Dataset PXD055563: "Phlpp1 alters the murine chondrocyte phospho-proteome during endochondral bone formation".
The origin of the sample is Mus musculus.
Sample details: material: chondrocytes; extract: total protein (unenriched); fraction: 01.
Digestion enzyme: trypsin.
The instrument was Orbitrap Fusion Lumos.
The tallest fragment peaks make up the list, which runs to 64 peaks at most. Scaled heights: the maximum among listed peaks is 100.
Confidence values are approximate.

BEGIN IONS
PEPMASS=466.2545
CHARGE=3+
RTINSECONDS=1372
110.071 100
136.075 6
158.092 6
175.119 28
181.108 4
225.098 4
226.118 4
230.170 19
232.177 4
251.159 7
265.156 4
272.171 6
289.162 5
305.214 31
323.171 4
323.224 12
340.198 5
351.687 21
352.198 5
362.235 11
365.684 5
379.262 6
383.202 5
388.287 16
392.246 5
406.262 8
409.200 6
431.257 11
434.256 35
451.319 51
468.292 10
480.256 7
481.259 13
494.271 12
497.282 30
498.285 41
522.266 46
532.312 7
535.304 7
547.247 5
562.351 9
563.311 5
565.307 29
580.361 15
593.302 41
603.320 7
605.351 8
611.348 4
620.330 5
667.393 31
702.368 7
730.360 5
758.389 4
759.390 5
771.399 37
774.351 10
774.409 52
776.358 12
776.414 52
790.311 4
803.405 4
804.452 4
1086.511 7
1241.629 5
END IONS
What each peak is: 451.319 y1+ +K(+304.21); 580.361 y2+ +E; 667.393 y3+ +S; 804.452 y4+ +H; 362.235 b1+ +(+304.21)-G; 522.266 b2+ +C(+57.02); 593.302 b3+ +A; 730.360 b4+ +H; 365.684 b4++; 409.200 b5++ +S; 562.351 y2-H2O+; 494.271 a2+; 565.307 a3+; 702.368 a4+; 110.071 imm H; 305.214 whole tag
Best hit: (+304.21)-GC(+57.02)AHSEK(+304.21)
Conf.: firm, 99%
Modifications: a TMTpro tag on the N-terminus, carbamidomethylation on C2 and a TMTpro tag on K7 | Monoisotopic mass: 1395.7426 Da | Explained intensity: 41% | Backbone bonds with an ion: 6 of 6 | Source protein: Urokinase plasminogen activator surface receptor (Plaur, P35456) | Protein positions: 67-73 | Order not shown by the fragments: none